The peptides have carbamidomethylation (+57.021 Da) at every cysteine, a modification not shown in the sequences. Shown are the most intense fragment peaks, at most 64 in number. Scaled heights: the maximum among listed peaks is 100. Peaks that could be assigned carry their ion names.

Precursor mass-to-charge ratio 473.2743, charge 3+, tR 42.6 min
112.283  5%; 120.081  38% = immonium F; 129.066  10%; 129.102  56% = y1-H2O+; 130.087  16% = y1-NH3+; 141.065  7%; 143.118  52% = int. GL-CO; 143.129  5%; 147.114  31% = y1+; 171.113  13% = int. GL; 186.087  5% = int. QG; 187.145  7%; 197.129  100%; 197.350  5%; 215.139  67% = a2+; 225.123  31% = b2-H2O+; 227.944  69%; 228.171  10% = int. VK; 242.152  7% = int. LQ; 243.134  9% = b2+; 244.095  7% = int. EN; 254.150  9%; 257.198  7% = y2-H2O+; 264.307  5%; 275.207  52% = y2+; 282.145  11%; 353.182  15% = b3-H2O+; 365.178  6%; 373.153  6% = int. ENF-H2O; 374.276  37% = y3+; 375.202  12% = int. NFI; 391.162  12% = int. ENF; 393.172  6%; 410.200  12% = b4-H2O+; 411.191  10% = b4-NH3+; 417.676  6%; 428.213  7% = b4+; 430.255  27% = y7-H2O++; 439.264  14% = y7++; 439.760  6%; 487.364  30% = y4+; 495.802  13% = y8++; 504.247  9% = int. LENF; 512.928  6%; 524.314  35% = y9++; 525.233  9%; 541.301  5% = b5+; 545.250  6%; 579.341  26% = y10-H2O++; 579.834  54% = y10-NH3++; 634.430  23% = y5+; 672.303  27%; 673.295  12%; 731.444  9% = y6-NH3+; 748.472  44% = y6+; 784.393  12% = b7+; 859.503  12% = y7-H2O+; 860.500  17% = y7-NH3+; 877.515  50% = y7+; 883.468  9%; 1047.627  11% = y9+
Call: ELQGLENFIVKK
Reliability: 99%
Chemical formula: C65H108N16O19
Theoretical neutral mass: 1416.7977 Da
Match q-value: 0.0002
Observed mass: 1416.801 Da

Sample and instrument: Species listed for the study: Mus musculus and Heterocephalus glaber. Experimental condition: extract: in-gel tryptic digest. Digestion was done with trypsin. For these measurements the instrument was Orbitrap Exploris 480 and fragmentation was done by HCD.